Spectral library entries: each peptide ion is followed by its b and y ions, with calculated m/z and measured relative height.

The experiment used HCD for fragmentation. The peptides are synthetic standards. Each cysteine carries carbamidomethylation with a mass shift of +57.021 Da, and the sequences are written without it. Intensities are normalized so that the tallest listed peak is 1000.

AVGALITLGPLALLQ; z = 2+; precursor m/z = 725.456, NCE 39
1077.667	30 b12
1006.630	30 b11
893.545	50 b10
796.493	130 b9
739.471	40 b8
654.419	20 y6
626.387	140 b7
525.340	140 b6
412.255	290 b5
373.245	20 y3
299.171	300 b4
260.160	370 y2
228.134	370 b3
171.113	170 b2
147.076	1000 y1

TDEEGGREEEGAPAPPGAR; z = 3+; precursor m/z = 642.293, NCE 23
1428.587	20 b14
1260.497	480 b12
1189.460	40 b11
1132.439	30 b10
1003.396	20 b9
922.474	10 y10
912.411	40 y18^2
874.354	20 b8
854.898	240 y17^2
793.432	40 y9
790.377	170 y16^2
736.410	10 y8
725.855	240 y15^2
714.797	100 b14^2
697.345	40 y14^2
679.279	50 b13^2
665.373	1000 y7
630.752	390 b12^2
595.234	220 b11^2
568.320	80 y6
566.723	50 b10^2
502.202	30 b9^2
497.283	370 y5
475.167	40 b4
400.230	20 y4
368.709	20 y8^2
346.124	70 b3
333.190	940 y7^2
249.145	310 y5^2
217.082	130 b2

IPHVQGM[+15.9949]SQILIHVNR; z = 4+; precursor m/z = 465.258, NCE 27
1220.646	10 b11
1107.562	20 b10
994.477	50 b9
864.541	100 y7
779.387	50 b7
755.912	150 y13^2
751.457	230 y6
706.377	70 y12^2
642.348	130 y11^2
638.373	330 y5
632.352	130 b6
613.837	50 y10^2
582.314	1000 y15^3
575.330	50 b5
554.284	50 b10^2
549.963	150 y14^3
540.320	350 y9^2
525.289	430 y4
497.742	100 b9^2
496.804	60 y8^2
447.271	50 b4
432.774	300 y7^2
390.197	60 b7^2
388.230	210 y3
376.232	160 y6^2
348.203	40 b3
319.690	110 y5^2
316.679	20 b6^2
289.162	40 y2
288.169	20 b5^2
263.148	140 y4^2
211.144	20 b2
175.119	40 y1

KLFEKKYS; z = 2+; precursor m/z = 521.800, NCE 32
914.498	476 y7
801.414	1000 y6
774.487	333 b6
654.346	191 y5
646.392	452 b5
525.303	286 y4
518.297	214 b4
469.279	810 b7^2
457.753	48 y7^2
401.211	119 y6^2
397.208	286 y3
389.255	95 b3
387.747	143 b6^2
269.113	429 y2
242.186	143 b2
106.050	48 y1

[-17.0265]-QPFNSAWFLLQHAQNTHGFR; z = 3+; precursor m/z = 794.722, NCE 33
1568.808	40 y13
1421.740	140 y12
1308.656	190 y11
1195.572	390 y10
1087.538	70 y18^2
1067.513	690 y9
1014.003	100 y17^2
956.982	380 y16^2
930.454	690 y8
913.466	470 y15^2
877.947	780 y14^2
859.417	390 y7
814.352	90 b7
784.908	1000 y13^2
731.358	240 y6
711.373	600 y12^2
654.831	440 y11^2
628.273	40 b6
617.315	140 y5
598.289	190 y10^2
557.235	390 b5
534.260	500 y9^2
516.268	210 y4
470.203	310 b4
379.209	350 y3
356.160	80 b3
322.187	50 y2
209.092	390 b2
175.119	210 y1

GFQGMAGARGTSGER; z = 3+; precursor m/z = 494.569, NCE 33
833.422	27 y8
639.304	667 y13^2
606.284	53 y6
575.275	1000 y12^2
549.263	27 y5
546.764	107 y11^2
481.244	227 y10^2
467.222	27 b10^2
448.215	27 y4
445.726	187 y9^2
417.215	27 y8^2
333.156	13 b3
205.097	93 b2
175.119	173 y1

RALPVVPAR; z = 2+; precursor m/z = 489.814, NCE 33
822.520	580 y8
804.509	370 b8
751.482	320 y7
733.472	50 b7
638.398	860 y6
636.419	940 b6
541.346	70 y5
537.351	400 b5
442.277	110 y4
376.245	20 y7^2
367.240	20 b7^2
343.209	240 y3
341.230	170 b3
319.703	140 y6^2
318.713	10 b6^2
246.156	20 y2
228.146	90 b2
219.645	40 b4^2
175.119	1000 y1

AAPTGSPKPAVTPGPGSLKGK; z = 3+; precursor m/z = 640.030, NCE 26
1232.663	19 b14
1208.700	19 y13
1078.589	204 b12
977.541	74 b11
941.541	56 y10
888.504	315 y19^2
840.494	703 y9
839.978	185 y18^2
789.454	185 y17^2
760.943	37 y16^2
743.441	130 y8
717.427	74 y15^2
686.420	167 y7
604.854	19 y13^2
539.798	56 b12^2
489.274	19 b11^2
485.235	37 b6
471.274	204 y10^2
420.751	1000 y9^2
343.713	93 y7^2
341.182	19 b4
204.134	19 y2
147.113	19 y1
143.081	74 b2

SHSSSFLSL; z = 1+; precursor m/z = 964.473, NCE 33
833.379	70 b8
746.347	200 b7
633.263	310 b6
486.194	140 b5
399.162	110 b4
312.130	380 b3
225.098	1000 b2

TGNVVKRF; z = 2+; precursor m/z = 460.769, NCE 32
819.484	160 y7
762.462	290 y6
648.419	410 y5
549.351	1000 y4
450.282	370 y3
410.245	390 y7^2
381.735	130 y6^2
378.230	60 b7^2
372.188	130 b4
324.713	80 y5^2
322.187	140 y2
273.119	460 b3
166.086	50 y1
159.076	250 b2

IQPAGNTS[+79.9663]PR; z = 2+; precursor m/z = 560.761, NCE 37
879.372	500 y8
711.282	180 y6
654.261	30 y5
540.218	40 y4
440.190	150 y8^2
439.170	20 y3
339.203	20 b3
272.172	1000 y2
242.150	420 b2
175.119	120 y1

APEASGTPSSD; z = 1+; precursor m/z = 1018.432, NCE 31
947.395	70 y10
885.395	30 b10
798.363	30 b9
721.300	60 y8
711.331	10 b8
650.263	60 y7
614.278	470 b7
563.231	30 y6
513.230	160 b6
506.209	160 y5
456.209	160 b5
405.162	1000 y4
369.177	180 b4
308.109	40 y3
298.140	690 b3
221.077	40 y2
169.097	110 b2

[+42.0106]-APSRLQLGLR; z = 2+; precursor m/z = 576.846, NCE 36
978.573	430 b9
865.489	450 b8
808.468	170 b7
699.451	530 y6
695.383	270 b6
586.367	290 y5
567.325	90 b5
520.322	450 y9^2
471.796	30 y8^2
458.309	180 y4
454.241	190 b4
428.280	60 y7^2
404.737	20 b7^2
348.195	40 b6^2
345.224	210 y3
298.140	20 b3
288.203	50 y2
211.108	30 b2
175.119	1000 y1

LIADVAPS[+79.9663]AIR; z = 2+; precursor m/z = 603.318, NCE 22
979.461	1000 y9
908.424	280 y8
793.397	130 y7
694.328	470 y6
623.291	330 y5
583.345	180 b6
546.776	50 y10^2
526.238	20 y4
512.308	210 b5
490.234	80 y9^2
413.239	170 b4
359.240	30 y3
298.213	150 b3
227.175	580 b2
175.119	40 y1